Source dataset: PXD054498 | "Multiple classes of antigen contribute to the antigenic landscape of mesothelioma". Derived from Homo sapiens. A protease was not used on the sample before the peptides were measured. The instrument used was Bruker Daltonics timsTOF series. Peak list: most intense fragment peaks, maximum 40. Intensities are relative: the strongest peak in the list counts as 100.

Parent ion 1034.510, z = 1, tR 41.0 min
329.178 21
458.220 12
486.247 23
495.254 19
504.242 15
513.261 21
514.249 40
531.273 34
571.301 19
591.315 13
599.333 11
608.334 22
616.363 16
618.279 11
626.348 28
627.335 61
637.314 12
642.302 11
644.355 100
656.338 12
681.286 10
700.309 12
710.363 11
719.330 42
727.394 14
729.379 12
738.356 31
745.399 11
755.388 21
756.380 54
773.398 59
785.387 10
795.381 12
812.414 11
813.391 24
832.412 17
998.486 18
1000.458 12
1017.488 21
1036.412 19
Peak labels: 329.178 int. ITN, 458.220 int. TNLE, 504.242 y4, 513.261 b5-H2O, 514.249 b5-NH3, 531.273 b5, 616.363 a6, 618.279 y5, 626.348 b6-H2O, 627.335 b6-NH3, 644.355 b6, 719.330 y6, 745.399 a7, 755.388 b7-H2O, 773.398 b7, 812.414 b8-H2O, 813.391 b8-NH3, 832.412 y7, 1017.488 parent-NH3
Best match: TTITNLEGW
Posterior probability: 0.99
Mods: none
Cleavages seen: 6 of 8
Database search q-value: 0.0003
Protein match: Zinc finger SWIM domain-containing protein 5 (ZSWIM5, Q9P217)
Location: 593-601
Species: Homo sapiens
Measured neutral mass: 1033.503 Da
Order not shown by the fragments: G8-W9